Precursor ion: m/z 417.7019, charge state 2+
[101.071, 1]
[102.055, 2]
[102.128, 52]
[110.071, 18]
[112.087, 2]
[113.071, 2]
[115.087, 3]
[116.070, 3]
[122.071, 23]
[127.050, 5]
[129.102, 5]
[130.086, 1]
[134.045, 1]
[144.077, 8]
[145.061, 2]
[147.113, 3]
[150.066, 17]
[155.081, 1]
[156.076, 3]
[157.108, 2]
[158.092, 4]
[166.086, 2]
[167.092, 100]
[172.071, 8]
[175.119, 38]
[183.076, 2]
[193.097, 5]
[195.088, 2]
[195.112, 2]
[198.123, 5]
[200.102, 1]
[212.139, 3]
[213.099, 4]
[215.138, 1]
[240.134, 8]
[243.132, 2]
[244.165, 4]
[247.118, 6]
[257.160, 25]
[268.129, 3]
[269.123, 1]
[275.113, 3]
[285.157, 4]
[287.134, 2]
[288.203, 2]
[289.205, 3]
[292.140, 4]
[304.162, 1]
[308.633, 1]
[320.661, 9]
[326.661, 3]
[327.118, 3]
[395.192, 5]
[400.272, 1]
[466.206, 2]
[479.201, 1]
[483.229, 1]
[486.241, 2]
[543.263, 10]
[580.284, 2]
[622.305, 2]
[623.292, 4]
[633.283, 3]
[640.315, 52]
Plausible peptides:
1. [Carbamidomethyl]-HPGSSHR, 60%
2. H[Carbamidomethyl]PGSSHR, 20%
3. none of these, 20%
Measured neutral mass: 833.389 Da
Assigned peaks for the leading candidate: 110.071 (Imm-H); 112.087 (Imm-R-NH3); 127.050 (internal GS-H2O); 145.061 (internal GS); 155.081 (internal PG); 157.108 (y1-H2O); 158.092 (y1-NH3); 167.092 (a1); 175.119 (y1); 195.088 (b1); 292.140 (b2); 320.661 (y6++); 466.206 (internal PGSSH); 486.241 (y4); 543.263 (y5); 622.305 (y6-H2O); 623.292 (y6-NH3); 640.315 (y6)

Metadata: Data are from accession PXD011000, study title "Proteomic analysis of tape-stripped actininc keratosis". Sample: Homo sapiens. Experimental condition: material: skin stratum corneum (tape strip); clinical group: normal skin. The proteins were cleaved with trypsin. Measured on Q Exactive (HCD).